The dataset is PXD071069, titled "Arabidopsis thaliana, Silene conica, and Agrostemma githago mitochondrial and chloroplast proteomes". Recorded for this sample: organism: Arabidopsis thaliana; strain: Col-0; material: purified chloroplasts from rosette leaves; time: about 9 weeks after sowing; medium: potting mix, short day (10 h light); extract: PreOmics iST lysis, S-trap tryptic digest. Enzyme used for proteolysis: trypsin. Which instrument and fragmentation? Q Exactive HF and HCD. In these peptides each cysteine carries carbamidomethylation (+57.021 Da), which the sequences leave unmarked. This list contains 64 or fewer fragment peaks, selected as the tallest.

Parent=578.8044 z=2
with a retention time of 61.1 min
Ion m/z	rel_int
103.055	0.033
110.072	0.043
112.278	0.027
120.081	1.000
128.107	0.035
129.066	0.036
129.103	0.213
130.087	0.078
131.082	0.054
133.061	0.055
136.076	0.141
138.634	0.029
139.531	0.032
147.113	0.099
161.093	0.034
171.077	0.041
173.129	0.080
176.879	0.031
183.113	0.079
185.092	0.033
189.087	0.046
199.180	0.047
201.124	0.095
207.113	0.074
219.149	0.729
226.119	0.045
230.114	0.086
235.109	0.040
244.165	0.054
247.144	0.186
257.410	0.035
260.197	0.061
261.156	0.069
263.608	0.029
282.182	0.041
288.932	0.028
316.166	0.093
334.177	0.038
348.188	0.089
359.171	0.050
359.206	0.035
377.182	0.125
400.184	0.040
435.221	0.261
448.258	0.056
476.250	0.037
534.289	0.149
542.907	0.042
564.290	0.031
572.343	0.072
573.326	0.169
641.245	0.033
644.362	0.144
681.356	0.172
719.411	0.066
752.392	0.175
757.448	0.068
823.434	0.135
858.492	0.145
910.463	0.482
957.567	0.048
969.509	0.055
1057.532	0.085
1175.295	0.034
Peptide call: VFSAAFVSSNK
Reliability: 0.99
PTMs: none; Calculated mass: 1155.5924 Da; Share of listed intensity explained: 66%; Bonds covered: 10 of 10; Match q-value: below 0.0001
Fragment annotation:
  120.081 immonium F
  219.149 a2
  910.463 y9
  435.221 y4
  129.103 y1-H2O
  247.144 b2
  752.392 y7
  681.356 y6
  534.289 y5
  823.434 y8
  377.182 FSAA internal
  147.113 y1
  316.166 b3-H2O
  348.188 y3
  230.114 SAA internal
  1057.532 y10
  130.087 y1-NH3
  207.113 FS-CO internal
  261.156 y2
  448.258 a5
  235.109 FS internal
  334.177 b3
  476.250 b5